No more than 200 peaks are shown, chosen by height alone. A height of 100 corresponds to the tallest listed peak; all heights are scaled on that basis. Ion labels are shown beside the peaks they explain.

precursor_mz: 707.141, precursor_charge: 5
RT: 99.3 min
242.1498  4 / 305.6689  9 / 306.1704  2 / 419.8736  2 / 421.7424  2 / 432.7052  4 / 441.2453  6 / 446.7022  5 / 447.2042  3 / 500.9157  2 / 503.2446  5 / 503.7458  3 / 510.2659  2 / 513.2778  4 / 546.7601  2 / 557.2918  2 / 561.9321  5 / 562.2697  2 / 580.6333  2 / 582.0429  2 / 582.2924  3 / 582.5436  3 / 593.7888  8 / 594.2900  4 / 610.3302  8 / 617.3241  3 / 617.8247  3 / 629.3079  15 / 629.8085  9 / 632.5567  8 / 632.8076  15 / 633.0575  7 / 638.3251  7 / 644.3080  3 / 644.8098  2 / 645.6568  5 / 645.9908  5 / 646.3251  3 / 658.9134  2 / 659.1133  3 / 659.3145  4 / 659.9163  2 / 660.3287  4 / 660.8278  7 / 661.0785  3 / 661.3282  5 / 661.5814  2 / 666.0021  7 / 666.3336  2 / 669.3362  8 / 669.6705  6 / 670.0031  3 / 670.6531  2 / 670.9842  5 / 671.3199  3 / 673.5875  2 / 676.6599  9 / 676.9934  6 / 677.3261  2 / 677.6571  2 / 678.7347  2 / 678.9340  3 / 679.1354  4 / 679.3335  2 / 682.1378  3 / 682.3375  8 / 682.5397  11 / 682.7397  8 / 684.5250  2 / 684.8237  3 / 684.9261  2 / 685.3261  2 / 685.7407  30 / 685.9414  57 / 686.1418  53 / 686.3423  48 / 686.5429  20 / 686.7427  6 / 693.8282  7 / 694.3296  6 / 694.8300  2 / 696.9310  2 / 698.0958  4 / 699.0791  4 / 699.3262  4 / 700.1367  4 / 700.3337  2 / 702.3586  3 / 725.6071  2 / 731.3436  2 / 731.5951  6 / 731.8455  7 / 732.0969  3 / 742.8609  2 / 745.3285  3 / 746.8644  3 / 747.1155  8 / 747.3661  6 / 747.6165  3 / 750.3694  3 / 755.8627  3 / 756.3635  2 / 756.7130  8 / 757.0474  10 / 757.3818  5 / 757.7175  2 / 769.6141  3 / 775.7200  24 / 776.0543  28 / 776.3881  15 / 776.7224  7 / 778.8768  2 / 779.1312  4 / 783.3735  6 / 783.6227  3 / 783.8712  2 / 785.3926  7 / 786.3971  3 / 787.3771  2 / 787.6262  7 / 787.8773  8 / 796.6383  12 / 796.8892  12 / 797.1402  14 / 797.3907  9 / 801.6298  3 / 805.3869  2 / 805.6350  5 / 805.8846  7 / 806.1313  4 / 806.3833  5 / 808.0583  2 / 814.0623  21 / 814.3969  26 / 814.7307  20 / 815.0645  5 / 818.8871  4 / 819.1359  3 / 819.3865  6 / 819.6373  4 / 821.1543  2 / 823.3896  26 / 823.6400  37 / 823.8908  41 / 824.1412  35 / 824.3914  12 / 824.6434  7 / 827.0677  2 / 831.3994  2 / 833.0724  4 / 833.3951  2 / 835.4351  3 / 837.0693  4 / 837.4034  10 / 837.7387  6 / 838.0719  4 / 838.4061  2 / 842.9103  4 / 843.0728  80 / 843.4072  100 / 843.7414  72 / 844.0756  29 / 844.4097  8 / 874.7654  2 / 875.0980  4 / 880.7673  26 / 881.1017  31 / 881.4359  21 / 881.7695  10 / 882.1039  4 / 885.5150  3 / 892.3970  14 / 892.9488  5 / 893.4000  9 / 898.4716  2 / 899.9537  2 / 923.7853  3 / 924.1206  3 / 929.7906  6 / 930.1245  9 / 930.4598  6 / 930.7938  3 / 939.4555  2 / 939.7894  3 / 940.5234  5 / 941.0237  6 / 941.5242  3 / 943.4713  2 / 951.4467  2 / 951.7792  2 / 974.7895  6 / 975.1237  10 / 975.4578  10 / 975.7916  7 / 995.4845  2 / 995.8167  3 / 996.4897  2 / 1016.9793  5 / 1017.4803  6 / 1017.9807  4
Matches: no peptide assigned
Measured neutral mass: 3530.669 Da

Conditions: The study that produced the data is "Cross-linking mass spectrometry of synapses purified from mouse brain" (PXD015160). The sample material stems from Mus musculus. Experimental condition: material: hippocampal synaptosomes; treatment: DSSO cross-linking. Digest: trypsin. MS instrument: LTQ Orbitrap | fragmentation: CID.